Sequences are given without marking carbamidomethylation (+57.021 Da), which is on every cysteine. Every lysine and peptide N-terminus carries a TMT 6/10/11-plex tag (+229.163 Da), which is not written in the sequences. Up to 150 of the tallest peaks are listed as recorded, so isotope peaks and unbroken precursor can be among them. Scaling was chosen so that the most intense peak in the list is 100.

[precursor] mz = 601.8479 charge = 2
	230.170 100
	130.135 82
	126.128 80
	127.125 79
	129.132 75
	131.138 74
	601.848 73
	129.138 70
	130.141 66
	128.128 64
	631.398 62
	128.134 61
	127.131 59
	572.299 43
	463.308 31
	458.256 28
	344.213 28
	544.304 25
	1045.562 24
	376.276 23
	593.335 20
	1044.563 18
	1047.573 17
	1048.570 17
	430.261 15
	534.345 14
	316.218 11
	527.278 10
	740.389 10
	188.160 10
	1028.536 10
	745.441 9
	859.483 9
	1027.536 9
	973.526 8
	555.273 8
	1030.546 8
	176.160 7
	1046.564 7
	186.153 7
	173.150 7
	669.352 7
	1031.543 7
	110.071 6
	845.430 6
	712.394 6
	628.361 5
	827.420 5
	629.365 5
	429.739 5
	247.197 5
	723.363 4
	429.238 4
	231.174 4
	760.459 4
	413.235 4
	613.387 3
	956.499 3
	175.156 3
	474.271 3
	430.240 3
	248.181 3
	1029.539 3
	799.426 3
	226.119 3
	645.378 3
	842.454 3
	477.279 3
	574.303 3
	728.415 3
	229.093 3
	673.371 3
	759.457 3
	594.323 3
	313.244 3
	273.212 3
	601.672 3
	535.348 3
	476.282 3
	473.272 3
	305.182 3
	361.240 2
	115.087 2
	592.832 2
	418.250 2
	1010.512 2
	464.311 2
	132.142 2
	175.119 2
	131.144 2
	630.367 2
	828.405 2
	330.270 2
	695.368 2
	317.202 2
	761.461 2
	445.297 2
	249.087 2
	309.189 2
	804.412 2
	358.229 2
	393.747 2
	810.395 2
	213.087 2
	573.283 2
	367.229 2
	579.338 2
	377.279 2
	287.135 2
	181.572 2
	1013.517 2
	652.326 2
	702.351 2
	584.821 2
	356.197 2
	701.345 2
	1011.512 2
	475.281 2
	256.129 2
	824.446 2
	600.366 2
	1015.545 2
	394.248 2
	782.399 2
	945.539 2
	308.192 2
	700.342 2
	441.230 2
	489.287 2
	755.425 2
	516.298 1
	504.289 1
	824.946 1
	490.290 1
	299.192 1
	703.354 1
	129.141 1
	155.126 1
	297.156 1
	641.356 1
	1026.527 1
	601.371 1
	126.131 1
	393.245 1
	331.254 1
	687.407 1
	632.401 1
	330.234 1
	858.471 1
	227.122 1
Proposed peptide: NNNPASK (confident, 99%)
PTMs: only the fixed ones; Elemental formula: C45[13C]8H89N13[15N]2O16; Monoisotopic mass: 1201.6821 Da; Share of listed intensity explained: 78%; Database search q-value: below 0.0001
Explained peaks: 126.128 [reporter ion] | 126.131 [reporter ion] | 127.125 [reporter ion] | 127.131 [reporter ion] | 128.128 [reporter ion] | 128.134 [reporter ion] | 129.132 [reporter ion] | 129.138 [reporter ion] | 129.141 [reporter ion] | 130.135 [reporter ion] | 130.141 [reporter ion] | 131.138 [reporter ion] | 131.144 [reporter ion] | 132.142 [reporter ion isotope] | 229.093 [internal-NN] | 230.170 [cleaved tag] | 231.174 [cleaved tag isotope] | 256.129 [internal-PAS] | 316.218 [a1] | 344.213 [b1] | 376.276 [y1] | 377.279 [y1 isotope] | 430.261 [a2] | 441.230 [b2-NH3] | 445.297 [y2-H2O] | 458.256 [b2] | 463.308 [y2] | 464.311 [y2 isotope] | 534.345 [y3] | 535.348 [y3 isotope] | 544.304 [a3] | 555.273 [b3-NH3] | 572.299 [b3] | 593.335 [precursor-NH3++] | 601.848 [precursor++] | 613.387 [y4-H2O] | 631.398 [y4] | 632.401 [y4 isotope] | 641.356 [a4] | 652.326 [b4-NH3] | 669.352 [b4] | 712.394 [a5] | 723.363 [b5-NH3] | 728.415 [y5-NH3] | 740.389 [b5] | 745.441 [y5] | 799.426 [a6] | 810.395 [b6-NH3] | 827.420 [b6] | 842.454 [y6-NH3] | 859.483 [y6]

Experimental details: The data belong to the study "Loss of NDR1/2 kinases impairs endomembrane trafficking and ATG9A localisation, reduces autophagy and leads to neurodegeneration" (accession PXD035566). Source organism: Mus musculus. Sample conditions: strain: C57BL/6J background; material: hippocampus; time: postnatal day 20; extract: total proteome (phospho-enrichment flow-through), high-pH reversed-phase fraction; tmt mix: 5 control and 5 Ndr1/2 double knockout hippocampi; fraction: high-pH fraction 4. The peptides result from digestion with trypsin. The measurements used Orbitrap Eclipse as the mass spectrometer and HCD for fragmentation.